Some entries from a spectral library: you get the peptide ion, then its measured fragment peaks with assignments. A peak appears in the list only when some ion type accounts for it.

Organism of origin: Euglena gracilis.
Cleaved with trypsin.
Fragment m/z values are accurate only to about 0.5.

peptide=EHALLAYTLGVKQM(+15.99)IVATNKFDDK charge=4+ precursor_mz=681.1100
(338.12, 27) b3
(433.19, 25) b4-H2O or b12+++
(450.20, 19) b8++
(451.20, 38) b4
(524.21, 27) y4
(546.28, 19) b5-H2O
(564.29, 85) b5
(565.29, 24) b5 13C
(617.32, 23) b6-H2O
(635.32, 100) b6
(649.08, 17) b12++
(652.30, 18) y5
(676.59, 38) p-H2O++++
(713.37, 21) y12++ or b13++
(766.35, 27) y6
(777.66, 47) y13++
(786.90, 28) b14++
(798.40, 41) b7
(799.40, 18) b7 13C
(827.41, 26) y14++
(855.43, 59) y15++
(867.40, 51) y7
(881.43, 50) b8-H2O
(882.44, 25) b8-H2O 13C
(899.45, 35) b8
(911.97, 58) y16++
(938.45, 69) y8
(939.44, 42) y8 13C
(963.00, 47) y17++
(1037.52, 21) y9
(1044.53, 18) y18++
(1080.06, 18) y19++
Certainty: very high, 99%

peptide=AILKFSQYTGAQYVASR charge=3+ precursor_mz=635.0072
(298.13, 18) b3 or y5++
(333.15, 24) y3
(432.23, 38) y4
(555.27, 27) b10++ or b5-H2O
(558.77, 16) y10++
(595.29, 81) y5
(723.36, 76) y6
(788.45, 27) b7
(794.40, 20) y7
(803.90, 14) y14++
(851.42, 100) y8
(852.42, 31) y8 13C
(952.51, 14) y9
Certainty: very high, 99%

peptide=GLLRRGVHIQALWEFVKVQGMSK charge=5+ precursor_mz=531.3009
(376.71, 18) b7++
(422.17, 18) y4
(445.25, 30) b8++
(501.79, 21) b9++
(550.25, 46) y5
(566.33, 43) b10++
(596.51, 16) b5
(601.34, 100) b11++
(649.30, 59) y6
(658.39, 57) b12++
(669.82, 20) y11++
Certainty: very high, 99%